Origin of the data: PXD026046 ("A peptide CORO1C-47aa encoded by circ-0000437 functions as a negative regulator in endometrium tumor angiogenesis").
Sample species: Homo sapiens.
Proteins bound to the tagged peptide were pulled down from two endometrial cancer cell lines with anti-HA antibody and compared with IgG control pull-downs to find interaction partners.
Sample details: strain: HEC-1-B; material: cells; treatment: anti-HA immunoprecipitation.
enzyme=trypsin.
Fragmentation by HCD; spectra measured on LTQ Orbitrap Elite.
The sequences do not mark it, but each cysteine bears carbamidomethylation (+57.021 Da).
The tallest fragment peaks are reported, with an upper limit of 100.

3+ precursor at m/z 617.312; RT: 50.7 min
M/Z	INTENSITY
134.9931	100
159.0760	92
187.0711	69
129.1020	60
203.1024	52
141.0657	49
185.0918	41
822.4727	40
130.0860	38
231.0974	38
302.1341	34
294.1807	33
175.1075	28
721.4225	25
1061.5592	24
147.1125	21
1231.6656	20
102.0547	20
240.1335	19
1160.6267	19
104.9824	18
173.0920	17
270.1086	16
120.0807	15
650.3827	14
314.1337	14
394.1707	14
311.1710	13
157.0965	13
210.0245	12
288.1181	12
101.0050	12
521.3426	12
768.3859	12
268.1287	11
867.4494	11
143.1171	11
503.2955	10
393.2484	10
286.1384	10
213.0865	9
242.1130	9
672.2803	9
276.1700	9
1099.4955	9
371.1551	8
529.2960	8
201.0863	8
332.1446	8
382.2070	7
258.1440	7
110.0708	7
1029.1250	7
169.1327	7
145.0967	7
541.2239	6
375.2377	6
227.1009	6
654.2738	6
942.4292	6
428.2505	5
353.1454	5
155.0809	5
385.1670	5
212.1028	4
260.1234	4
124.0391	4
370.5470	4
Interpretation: GETTTEAVD[Dehydrated]AATAEKVFK
Confidence in the match: 85%
Chemical formula: C80H128N20O30 | Theoretical neutral mass: 1848.9105 Da | Explained intensity: 51% | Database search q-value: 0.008 | Stretches of unproven order: G1-E2, T4-E6, D9-A11
Peak assignments:
- 102.05: imm(E)
- 120.08: imm(F)
- 129.10: y1-H2O
- 130.09: y1-NH3
- 147.11: y1
- 159.08: a2
- 187.07: b2
- 260.12: a3
- 268.13: int(AVD[Dehydrated])
- 270.11: b3-H2O
- 276.17: y2-H2O
- 288.12: b3
- 294.18: y2
- 302.13: int(TEA)
- 314.13: int(ETT-H2O)
- 332.14: int(ETT)
- 371.16: b4-H2O
- 375.24: y3-H2O
- 393.25: y3
- 428.25: int(AEKV)
- 521.34: y4
- 650.38: y5
- 672.28: b7-H2O
- 721.42: y6
- 822.47: y7
- 1061.56: y10
- 1160.63: y11
- 1231.67: y12